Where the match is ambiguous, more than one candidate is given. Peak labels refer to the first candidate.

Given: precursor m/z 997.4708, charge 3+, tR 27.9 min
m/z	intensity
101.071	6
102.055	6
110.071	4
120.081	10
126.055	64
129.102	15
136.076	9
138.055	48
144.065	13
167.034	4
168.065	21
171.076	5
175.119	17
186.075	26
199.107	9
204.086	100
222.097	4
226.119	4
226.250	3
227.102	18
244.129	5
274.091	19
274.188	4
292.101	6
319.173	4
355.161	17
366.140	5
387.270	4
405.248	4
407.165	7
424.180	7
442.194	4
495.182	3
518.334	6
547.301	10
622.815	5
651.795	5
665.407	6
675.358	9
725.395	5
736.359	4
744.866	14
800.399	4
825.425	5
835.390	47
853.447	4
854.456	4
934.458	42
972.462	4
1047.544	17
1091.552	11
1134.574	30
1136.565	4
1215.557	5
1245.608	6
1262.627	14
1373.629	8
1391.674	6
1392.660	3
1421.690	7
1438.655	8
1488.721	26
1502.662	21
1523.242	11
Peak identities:
175.12 y1 +R
274.19 y2 +V
387.27 y3 +L
547.30 y4 +C[Carbamidomethyl]
675.36 y5 +Q
835.39 y6 +C[Carbamidomethyl]
934.46 y7 +V
1047.54 y8 +L
1134.57 y9 +S
1262.63 y10 +Q
1391.67 y11 +E
1488.72 y12 +P
744.87 y12^2
405.25 b3 +KYL
518.33 b4 +L
665.41 b5 +F
825.43 b6 +C[Carbamidomethyl]
972.46 b7 +M[Oxidation]
1215.56 b9 +EN
651.80 b10^2 +S
1373.63 b11 +A
1502.66 b12 +E
1245.61 y10-NH3
622.82 y10-H2O^2
736.36 y12-NH3^2
1438.66 b12-CH4SO
199.11 internal-EP-CO
227.10 internal-EP
355.16 internal-PEQ
442.19 internal-PEQS
101.07 imm. Q
102.06 imm. E
120.08 imm. F
136.08 imm. Y
Peptide: KYLLFC[Carbamidomethyl]M[Oxidation]ENSAEPEQSLVC[Carbamidomethyl]QC[Carbamidomethyl]LVR 0.99
PTMs: carbamidomethylation on C6, oxidation on M7, carbamidomethylation on C19 and carbamidomethylation on C21
Elemental formula: C127H204N34O41S4
Theoretical neutral mass: 2989.3806 Da
Mass error: +3.3 ppm
Intensity explained: 49%
Bonds covered: 20 of 23
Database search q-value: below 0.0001
Observed mass: 2989.391 Da
Order not fixed by the main ion series: K1-L3, E8-N9

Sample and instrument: Peptides were generated by digestion with trypsin. Data were collected on Orbitrap Exploris 480.